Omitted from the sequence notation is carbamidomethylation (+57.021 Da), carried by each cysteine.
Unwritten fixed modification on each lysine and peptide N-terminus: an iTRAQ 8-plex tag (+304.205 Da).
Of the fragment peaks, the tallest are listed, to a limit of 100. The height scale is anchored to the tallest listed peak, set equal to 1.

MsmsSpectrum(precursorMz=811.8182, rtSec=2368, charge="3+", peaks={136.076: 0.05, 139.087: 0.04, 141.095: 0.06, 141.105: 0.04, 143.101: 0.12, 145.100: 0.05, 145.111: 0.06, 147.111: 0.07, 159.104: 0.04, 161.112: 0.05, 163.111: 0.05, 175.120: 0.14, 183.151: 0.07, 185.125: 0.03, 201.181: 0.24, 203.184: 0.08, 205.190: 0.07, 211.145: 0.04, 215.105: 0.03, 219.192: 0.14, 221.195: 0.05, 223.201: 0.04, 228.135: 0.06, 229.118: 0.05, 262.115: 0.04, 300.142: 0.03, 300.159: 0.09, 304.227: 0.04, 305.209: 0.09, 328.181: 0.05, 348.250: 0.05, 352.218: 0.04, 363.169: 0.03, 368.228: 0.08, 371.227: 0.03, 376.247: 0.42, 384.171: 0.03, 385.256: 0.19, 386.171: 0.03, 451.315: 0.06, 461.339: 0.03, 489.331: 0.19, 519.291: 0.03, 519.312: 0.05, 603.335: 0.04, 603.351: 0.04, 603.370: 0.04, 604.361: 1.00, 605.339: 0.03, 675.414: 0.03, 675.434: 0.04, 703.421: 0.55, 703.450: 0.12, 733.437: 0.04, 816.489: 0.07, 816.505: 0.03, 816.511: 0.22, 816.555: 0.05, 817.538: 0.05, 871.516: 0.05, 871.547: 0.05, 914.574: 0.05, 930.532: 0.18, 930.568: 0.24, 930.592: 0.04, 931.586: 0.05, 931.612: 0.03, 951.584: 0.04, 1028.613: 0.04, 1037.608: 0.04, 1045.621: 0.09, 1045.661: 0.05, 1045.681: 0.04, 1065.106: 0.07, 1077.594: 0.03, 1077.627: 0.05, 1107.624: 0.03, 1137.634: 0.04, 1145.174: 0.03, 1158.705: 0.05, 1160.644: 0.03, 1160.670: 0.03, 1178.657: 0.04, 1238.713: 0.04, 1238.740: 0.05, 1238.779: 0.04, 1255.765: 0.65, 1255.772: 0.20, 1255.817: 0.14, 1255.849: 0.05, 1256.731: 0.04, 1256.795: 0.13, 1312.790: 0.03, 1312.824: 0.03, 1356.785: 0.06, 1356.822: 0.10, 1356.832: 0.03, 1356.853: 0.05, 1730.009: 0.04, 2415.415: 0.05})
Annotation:
175.120 y1
385.256 y3
931.586 y5
1045.661 y6
1158.705 y7
1255.772 y8
1356.822 y9
376.247 b1
489.331 b2
604.361 b3
703.421 b4
816.511 b5
930.568 b6
1077.627 b7
1178.657 b8
368.228 y3-NH3
914.574 y5-NH3
1028.613 y6-NH3
1238.740 y8-NH3
1160.670 b8-H2O
1065.106 b14-NH3(2+)
348.250 a1
461.339 a2
675.434 a4
211.145 internal-PL
228.135 internal-LN
229.118 internal-LD
305.209 intact tag
Candidate sequences:
* ALDVLNFTPLNNKPIR (possible, 55%)
* AIDVLNFTPLNNKPIR (possible, 40%)
These differ only by I and L, which have the same mass.
Precursor neutral mass: 2432.433 Da

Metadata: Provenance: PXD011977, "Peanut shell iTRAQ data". Sample from Arachis hypogaea. Sample conditions: run type: fraction series; material: shell; extract: high-pH reversed-phase peptide fraction; itraq channels: mixed treatment conditions. The peptides come from proteins digested with trypsin. The instrument used was TripleTOF 5600.